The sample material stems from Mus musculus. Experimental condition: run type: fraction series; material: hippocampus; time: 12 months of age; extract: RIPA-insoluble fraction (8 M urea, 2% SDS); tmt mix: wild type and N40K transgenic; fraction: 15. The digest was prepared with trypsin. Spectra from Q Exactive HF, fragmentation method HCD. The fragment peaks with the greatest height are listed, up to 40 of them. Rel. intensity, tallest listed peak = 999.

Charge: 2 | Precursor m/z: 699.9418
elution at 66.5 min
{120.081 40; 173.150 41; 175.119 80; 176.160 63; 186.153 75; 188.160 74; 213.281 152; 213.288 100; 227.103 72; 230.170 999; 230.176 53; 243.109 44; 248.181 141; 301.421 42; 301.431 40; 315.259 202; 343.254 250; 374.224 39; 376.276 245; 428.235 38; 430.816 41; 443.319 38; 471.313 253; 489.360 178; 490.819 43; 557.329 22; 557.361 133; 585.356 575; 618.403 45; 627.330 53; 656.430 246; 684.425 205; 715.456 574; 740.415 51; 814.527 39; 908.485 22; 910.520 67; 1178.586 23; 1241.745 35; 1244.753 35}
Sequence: [TMT6plex]-LQNVPELK[TMT6plex], 99%
Modifications: a TMT 6/10/11-plex tag on the N-terminus and a TMT 6/10/11-plex tag on K8 | Molecular formula: C58[13C]8H113N13[15N]2O17 | Calculated monoisotopic mass: 1397.8648 Da | Mass error: +3.0 ppm | Explained intensity: 76% | Backbone bonds with an ion: 7 of 7 | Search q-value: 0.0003 | From protein: TBC1 domain family member 17 (Tbc1d17, Q8BYH7) | Protein positions: 296-303 | Organism: Mus musculus | Observed mass: 1397.869 Da
Ion assignments: 376.276 (y1), 489.360 (y2), 618.403 (y3), 715.456 (y4), 814.527 (y5), 343.254 (b1), 471.313 (b2), 585.356 (b3), 684.425 (b4), 910.520 (b6), 315.259 (a1), 443.319 (a2), 557.361 (a3), 656.430 (a4), 227.103 (internal PE), 243.109 (internal QN), 230.170 (whole tag)